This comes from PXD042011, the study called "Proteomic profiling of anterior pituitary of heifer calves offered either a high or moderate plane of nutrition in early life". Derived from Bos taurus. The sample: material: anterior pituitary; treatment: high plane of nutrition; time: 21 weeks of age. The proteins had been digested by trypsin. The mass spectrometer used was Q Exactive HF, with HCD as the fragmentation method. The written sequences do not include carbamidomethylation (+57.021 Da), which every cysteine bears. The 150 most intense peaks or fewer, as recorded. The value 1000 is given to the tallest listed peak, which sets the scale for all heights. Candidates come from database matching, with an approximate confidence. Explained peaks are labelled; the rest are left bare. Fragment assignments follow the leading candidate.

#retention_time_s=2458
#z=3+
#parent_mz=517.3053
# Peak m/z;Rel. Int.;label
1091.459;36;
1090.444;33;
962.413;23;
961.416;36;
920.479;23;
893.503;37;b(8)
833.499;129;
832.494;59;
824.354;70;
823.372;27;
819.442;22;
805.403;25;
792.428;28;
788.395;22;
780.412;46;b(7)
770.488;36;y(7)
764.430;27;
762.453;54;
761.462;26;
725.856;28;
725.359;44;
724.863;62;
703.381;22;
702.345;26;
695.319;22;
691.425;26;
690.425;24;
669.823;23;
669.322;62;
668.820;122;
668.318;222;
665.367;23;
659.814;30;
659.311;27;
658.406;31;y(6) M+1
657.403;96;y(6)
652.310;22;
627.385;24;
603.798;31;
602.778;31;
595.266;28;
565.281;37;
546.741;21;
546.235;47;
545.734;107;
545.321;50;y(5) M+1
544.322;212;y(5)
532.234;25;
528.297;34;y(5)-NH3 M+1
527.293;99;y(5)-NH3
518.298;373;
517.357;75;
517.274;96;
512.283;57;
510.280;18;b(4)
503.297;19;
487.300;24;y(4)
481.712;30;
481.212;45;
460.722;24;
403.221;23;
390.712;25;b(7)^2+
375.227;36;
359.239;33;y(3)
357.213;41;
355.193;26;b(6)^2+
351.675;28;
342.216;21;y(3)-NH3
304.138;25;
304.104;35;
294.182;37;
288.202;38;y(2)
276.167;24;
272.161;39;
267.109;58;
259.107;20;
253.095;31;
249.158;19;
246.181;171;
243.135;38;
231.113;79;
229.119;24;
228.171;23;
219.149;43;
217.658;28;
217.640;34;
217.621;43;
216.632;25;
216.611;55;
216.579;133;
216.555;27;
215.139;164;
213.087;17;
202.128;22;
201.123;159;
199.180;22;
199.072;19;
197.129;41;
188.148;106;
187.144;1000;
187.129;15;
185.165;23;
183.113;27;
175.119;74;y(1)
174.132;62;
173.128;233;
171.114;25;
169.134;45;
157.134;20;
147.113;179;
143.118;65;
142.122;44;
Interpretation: KLMHQAALLGQALR
Reliability: 90%
Runners-up: n/a
Theoretical neutral mass: 1548.8923 Da
Share of listed intensity explained: 13%
Bond coverage: 9 of 13
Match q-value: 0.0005
Order not shown by the fragments: K1-H4, Q5-A6